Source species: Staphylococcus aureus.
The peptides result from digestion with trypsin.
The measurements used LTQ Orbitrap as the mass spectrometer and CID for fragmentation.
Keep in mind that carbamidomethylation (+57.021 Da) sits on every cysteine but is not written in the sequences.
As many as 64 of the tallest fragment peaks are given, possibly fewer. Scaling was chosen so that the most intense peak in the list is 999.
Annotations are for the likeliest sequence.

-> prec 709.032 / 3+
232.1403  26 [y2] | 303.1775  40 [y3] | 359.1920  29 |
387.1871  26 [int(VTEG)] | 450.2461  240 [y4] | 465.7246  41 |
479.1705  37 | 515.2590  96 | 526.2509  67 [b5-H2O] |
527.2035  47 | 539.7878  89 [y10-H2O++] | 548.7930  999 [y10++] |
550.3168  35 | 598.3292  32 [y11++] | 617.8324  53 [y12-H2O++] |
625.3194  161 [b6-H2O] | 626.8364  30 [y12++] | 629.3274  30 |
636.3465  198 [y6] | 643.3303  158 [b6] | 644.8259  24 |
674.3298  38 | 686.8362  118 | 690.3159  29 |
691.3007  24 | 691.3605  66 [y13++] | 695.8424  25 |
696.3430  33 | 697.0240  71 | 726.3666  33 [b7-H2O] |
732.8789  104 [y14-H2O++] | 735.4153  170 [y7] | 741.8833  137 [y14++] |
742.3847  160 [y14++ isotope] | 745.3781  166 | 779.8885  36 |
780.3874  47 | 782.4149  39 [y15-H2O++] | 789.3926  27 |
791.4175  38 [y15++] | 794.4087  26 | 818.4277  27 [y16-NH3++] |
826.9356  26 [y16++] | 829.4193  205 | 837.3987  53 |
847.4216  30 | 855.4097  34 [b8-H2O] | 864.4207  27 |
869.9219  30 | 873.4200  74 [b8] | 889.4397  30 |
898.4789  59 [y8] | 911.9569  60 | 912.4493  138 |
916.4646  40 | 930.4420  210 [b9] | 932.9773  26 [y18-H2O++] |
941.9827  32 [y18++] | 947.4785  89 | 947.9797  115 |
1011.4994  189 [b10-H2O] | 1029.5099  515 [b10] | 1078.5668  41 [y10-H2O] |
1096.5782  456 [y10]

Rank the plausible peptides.
EITEAVTEGVPTYVSVFAGR [almost certain, 99%]

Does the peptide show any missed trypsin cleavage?
None present.

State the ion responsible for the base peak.
m/z 548.7930: y10++, the last 10 residues (PTYVSVFAGR), charge 2+.

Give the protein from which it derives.
Transaldolase (GAY51_06155, A0A6A9GXM1), residues 128 to 147; it is shared, with other genes numbering 4.

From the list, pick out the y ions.
y2, y3, y4, y6, y7, y8, y10, y11, y12, y13, y14, y15, y16 and y18.